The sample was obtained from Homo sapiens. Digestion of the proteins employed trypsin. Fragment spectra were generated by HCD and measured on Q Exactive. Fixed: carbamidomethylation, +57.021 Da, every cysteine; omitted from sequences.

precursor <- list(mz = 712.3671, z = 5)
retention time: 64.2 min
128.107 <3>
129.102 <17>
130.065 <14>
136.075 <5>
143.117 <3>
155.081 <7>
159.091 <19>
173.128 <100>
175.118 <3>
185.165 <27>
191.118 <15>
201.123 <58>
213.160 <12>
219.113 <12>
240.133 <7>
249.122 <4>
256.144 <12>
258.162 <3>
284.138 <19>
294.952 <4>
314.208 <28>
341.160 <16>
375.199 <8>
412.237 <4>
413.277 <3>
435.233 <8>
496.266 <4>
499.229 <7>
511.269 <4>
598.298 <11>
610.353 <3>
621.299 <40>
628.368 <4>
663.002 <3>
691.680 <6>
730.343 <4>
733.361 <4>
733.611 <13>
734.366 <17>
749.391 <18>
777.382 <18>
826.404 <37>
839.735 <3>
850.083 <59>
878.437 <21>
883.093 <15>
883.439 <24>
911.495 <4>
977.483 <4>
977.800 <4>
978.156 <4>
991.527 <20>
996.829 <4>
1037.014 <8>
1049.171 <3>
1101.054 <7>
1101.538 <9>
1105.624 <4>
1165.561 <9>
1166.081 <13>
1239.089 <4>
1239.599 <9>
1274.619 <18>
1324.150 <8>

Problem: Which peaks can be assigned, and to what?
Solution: 175.118 is y_1 +R, 435.233 is y_3 +YP, 621.299 is y_5 +GE, 749.391 is y_6 +K, 375.199 is y_6++, 878.437 is y_7 +E, 991.527 is y_8 +L, 496.266 is y_8++, 1037.014 is y_17++, 691.680 is y_17+++, 1101.054 is y_18++ +Q, 734.366 is y_18+++, 1165.561 is y_19++ +E, 777.382 is y_19+++, 1239.089 is y_20++ +F, 826.404 is y_20+++, 1274.619 is y_21++ +A, 850.083 is y_21+++, 1324.150 is y_22++ +V, 883.093 is y_22+++, 977.483 is y_24+++ +PW, 1049.171 is y_27+++ +SAG, 201.123 is b_2 +SI, 314.208 is b_3 +I, 413.277 is b_4 +V, 628.368 is b_7 +SAG, 911.495 is b_9 +PW, 610.353 is b_7-H2O, 173.128 is a_2, 155.081 is internal GP, 185.165 is internal IV-CO, 191.118 is internal AF-CO, 213.160 is internal IV, 219.113 is internal AF, 256.144 is internal PW-CO, 284.138 is internal PW, 341.160 is internal GPW, 136.075 is immonium Y, 159.091 is immonium W, 1239.599 is y_20++ M+1

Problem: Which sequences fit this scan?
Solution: SIIVSAGPWVAFEQSNFRGEMFILEKGEYPR
ID confidence: 99%

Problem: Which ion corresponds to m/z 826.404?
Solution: At m/z 826.404 the ion is y_20+++, which denotes the last 20 residues (FEQSNFRGEMFILEKGEYPR), charge 3+.

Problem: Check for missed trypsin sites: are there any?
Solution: The enzyme failed to cut after R18 and K26, giving a count of 2.

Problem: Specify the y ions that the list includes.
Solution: y1, y3, y5, y6, y7, y8, y17, y18, y19, y20, y21, y22, y24 and y27.